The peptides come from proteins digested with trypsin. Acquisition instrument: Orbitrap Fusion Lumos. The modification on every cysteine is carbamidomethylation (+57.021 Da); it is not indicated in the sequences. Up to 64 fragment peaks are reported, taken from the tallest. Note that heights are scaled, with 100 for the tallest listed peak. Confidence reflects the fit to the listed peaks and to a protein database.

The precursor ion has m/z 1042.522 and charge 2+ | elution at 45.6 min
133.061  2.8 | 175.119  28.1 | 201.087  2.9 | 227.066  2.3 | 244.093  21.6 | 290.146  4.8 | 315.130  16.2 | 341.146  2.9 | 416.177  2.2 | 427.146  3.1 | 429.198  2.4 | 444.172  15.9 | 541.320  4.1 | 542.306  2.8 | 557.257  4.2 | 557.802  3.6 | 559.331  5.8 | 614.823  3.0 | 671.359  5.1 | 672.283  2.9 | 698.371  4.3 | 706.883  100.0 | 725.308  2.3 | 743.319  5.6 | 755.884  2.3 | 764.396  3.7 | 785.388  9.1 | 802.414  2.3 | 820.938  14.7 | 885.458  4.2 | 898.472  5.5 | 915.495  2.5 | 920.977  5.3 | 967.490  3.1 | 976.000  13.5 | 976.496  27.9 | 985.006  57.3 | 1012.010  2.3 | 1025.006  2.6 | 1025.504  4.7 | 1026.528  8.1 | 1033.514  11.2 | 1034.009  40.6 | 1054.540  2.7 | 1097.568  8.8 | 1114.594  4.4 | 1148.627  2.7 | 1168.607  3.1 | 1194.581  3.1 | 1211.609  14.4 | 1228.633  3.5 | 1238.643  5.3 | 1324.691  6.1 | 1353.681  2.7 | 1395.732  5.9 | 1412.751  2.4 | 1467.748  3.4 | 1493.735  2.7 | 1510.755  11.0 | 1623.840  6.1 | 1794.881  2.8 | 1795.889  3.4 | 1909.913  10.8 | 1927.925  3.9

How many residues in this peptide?
A total of 18 residues.

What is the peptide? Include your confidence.
DQAEIDALNAQINELRN[Deamidated]R
Confidence: 0.99

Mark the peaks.
y12^2 (706.883); y17^2 (985.006); prec-NH3^2 (1034.009); y1 (175.119); y17-NH3^2 (976.496); b2 (244.093); b3 (315.130); b4 (444.172); y14^2 (820.938); y10-NH3 (1211.609); y17-H2O^2 (976.000); prec-H2O^2 (1033.514); y13-NH3 (1510.755); b17 (1909.913); y6-NH3 (785.388); y9-NH3 (1097.568); y8-NH3 (1026.528); y11-NH3 (1324.691); y14-NH3 (1623.840); y12-NH3 (1395.732); y4 (559.331); b7 (743.319); y7-NH3 (898.472); y16^2 (920.977); y11^2 (671.359); y2 (290.146); y9 (1114.594); y12-NH3^2 (698.371); b5 (557.257); y15^2 (885.458); y4-H2O (541.320); y13^2 (764.396); y9^2 (557.802); y10 (1228.633); b16 isotope (1795.889); b4-NH3 (427.146); y10^2 (614.823); b6 (672.283); internal AE (201.087); y4-NH3 (542.306); b16 (1794.881); y7 (915.495); y12 (1412.751); internal AEID (429.198); y6 (802.414); y13-NH3^2 (755.884); b7-H2O (725.308); b2-NH3 (227.066); a4 (416.177)

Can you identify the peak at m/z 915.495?
m/z: 915.495 | Ion: y7 | Description: the last 7 residues (INELRNR), charge 1+